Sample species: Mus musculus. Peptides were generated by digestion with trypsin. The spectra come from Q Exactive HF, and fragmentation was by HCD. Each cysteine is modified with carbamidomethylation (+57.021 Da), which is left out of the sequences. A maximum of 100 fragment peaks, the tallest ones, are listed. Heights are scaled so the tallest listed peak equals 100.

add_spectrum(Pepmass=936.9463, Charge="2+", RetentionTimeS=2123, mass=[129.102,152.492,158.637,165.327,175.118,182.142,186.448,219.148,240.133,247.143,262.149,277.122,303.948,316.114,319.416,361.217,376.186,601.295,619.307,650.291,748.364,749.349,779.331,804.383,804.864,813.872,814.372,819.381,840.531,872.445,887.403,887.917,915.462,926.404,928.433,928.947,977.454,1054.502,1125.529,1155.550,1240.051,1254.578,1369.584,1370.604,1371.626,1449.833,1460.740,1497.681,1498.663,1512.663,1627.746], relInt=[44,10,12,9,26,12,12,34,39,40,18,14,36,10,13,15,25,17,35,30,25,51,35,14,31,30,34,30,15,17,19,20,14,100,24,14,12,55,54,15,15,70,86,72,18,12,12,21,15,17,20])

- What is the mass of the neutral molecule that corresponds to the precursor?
  1871.878 Da, the result of (m/z minus 1.00728) times 2.

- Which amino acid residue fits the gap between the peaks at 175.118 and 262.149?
  gap=87.031; residue=serine (S); residue mass=87.032

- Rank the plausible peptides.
  VFEKDEAKFECEVSR - 99%

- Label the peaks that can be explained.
  926.404 y7, 1369.584 y11, 1254.578 y10, 1054.502 y8, 1125.529 y9, 749.349 y12^2+, 247.143 b2, 779.331 y6, 619.307 b5, 219.148 a2, 814.372 y13^2+ iso1, 804.864 y13-H2O^2+, 813.872 y13^2+, 819.381 b7, 650.291 y5, 175.118 y1, 376.186 b3, 928.433 precursor-NH3^2+, 1497.681 y12, 887.403 y14^2+, 262.149 y2, 601.295 b5-H2O, 1512.663 b12, 361.217 y3, 316.114 int DEA

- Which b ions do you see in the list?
  b2, b3, b5, b7 and b12.

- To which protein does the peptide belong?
  Titin (Ttn, A2ASS6), residues 13640 to 13654.